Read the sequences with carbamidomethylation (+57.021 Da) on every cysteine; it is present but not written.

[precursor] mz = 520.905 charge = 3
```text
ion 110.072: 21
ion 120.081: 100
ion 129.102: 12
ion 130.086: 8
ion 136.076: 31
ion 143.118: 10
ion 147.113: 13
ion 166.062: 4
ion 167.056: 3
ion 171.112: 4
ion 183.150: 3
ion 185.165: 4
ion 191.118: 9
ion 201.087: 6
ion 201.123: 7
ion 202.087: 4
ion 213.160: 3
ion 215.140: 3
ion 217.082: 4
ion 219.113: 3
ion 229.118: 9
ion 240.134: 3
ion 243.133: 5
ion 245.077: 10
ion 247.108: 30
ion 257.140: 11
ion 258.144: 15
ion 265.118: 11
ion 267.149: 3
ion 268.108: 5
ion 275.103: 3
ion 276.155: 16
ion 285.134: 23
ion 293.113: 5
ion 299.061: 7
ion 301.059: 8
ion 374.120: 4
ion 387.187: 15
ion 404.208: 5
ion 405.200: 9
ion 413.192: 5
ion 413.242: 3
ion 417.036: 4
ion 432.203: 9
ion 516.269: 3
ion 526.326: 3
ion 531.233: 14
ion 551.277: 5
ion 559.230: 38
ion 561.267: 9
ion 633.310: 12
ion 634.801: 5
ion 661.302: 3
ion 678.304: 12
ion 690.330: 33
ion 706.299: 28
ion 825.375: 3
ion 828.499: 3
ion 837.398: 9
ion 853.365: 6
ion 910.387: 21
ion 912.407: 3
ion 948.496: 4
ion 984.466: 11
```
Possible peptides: {"EYFHFFGLDEEK": 0.99}
Mods: none; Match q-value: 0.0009; Precursor neutral mass: 1559.693 Da
Marked peaks:
y1: 147.11
y2: 276.16
y3: 405.20
y5: 633.31
y6: 690.33
y7: 837.40
y8: 984.47
y9++: 561.27
y10++: 634.80
b2: 293.11
y1-H2O: 129.10
y1-NH3: 130.09
y2-H2O: 258.14
y3-H2O: 387.19
b2-H2O: 275.10
b4-H2O: 559.23
b5-H2O: 706.30
b6-H2O: 853.37
b7-H2O: 910.39
a2: 265.12
int(GL-CO): 143.12
int(GL): 171.11
int(LD-CO): 201.12
int(DE-CO): 217.08
int(LD): 229.12
int(DE): 245.08
int(FH-CO): 257.14
int(FH): 285.13
int(DEE): 374.12
int(FHF): 432.20
immonium H: 110.07
immonium F: 120.08
immonium Y: 136.08

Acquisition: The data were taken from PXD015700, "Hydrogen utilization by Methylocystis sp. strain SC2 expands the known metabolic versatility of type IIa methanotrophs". Organism of origin: Methylocystis hydrogenophila. The sample: strain: SC2; material: cells. Enzyme used for proteolysis: trypsin. Recorded on Q Exactive.